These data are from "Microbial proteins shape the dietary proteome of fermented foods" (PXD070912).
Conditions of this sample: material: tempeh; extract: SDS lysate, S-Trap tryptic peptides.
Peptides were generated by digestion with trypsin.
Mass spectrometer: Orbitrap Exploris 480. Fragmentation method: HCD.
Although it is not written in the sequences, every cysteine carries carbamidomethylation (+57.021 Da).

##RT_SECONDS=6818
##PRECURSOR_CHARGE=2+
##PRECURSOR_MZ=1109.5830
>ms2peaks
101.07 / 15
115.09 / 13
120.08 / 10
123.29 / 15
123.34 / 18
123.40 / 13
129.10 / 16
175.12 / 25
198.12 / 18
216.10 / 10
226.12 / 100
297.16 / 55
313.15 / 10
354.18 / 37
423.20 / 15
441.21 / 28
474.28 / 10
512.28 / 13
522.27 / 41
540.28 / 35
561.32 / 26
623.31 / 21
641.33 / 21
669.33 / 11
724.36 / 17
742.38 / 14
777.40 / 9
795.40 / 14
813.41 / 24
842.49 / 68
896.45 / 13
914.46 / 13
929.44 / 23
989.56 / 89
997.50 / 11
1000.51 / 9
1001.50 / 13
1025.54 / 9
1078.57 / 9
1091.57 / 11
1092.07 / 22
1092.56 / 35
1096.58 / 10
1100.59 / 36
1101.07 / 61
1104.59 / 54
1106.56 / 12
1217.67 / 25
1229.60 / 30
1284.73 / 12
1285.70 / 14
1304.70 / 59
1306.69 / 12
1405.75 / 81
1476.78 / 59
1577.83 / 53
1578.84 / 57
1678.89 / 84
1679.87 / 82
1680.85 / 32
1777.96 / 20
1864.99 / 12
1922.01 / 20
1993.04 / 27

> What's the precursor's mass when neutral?
Taking the proton mass 1.00728 off the m/z and then multiplying by 2 gives 2217.151 Da.

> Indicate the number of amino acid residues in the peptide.
It has 21 residues.

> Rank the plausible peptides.
PQAGSVTTATSLDFPALSWLR
Reliability: almost certain, 99%

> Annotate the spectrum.
mz,ion
175.12,y1
474.28,y3
561.32,y4
842.49,y7
989.56,y8
1104.59,y9
1217.67,y10
1304.70,y11
1405.75,y12
1476.78,y13
1577.83,y14
1678.89,y15
1777.96,y16
1864.99,y17
1922.01,y18
1993.04,y19
226.12,b2
297.16,b3
354.18,b4
441.21,b5
540.28,b6
641.33,b7
742.38,b8
813.41,b9
914.46,b10
1229.60,b13
423.20,b5-H2O
522.27,b6-H2O
623.31,b7-H2O
724.36,b8-H2O
795.40,b9-H2O
896.45,b10-H2O
1096.58,b12-H2O
198.12,a2
512.28,a6
1100.59,parent-H2O 2+
1101.07,parent-NH3 2+
216.10,AGS internal
101.07,immonium Q
120.08,immonium F
1578.84,y14 13C

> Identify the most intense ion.
m/z 226.12, ion b2, the first 2 residues (PQ), charge 1+.

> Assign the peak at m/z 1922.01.
m/z 1922.01 is identified as y18, representing the last 18 residues (GSVTTATSLDFPALSWLR), charge 1+.

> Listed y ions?
y1, y3, y4, y7, y8, y9, y10, y11, y12, y13, y14, y15, y16, y17, y18 and y19.